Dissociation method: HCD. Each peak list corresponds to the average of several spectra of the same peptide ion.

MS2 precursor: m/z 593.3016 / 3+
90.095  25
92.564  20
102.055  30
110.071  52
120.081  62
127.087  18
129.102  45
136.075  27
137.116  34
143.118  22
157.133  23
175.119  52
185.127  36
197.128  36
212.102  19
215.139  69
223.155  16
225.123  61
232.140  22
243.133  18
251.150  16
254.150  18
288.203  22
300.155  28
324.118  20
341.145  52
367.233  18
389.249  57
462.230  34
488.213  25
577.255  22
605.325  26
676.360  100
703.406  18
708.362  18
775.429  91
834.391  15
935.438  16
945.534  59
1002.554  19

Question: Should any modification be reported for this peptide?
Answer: Modified: yes (nitration on W1 and carbamidomethylation on C3).

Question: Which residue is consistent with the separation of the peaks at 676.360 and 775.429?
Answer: The gap equals 99.069 and corresponds to valine (V), which has a residue mass of 99.068.

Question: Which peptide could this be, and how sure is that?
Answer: W[Nitro]AC[Carbamidomethyl]KELGLVATDTLR [firm]

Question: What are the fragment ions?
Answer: y6+ = 676.360, y7+ = 775.429, y9+ = 945.534, y3+ = 389.249, y1+ = 175.119, Imm-E = 102.055, int(ELG) = 300.155, y5+ = 605.325, y2+ = 288.203

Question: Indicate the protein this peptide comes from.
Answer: 4-hydroxy-tetrahydrodipicolinate synthase (dapA, P0A6L2), residues 254 to 268.

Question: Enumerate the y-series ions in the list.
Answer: y1, y2, y3, y5, y6, y7 and y9.

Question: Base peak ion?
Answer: The signal at m/z 676.360 is annotated y6+: the last 6 residues (ATDTLR), charge 1+.

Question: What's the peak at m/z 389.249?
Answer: Assignment for m/z 389.249: y3+, i.e. the last 3 residues (TLR), charge 1+.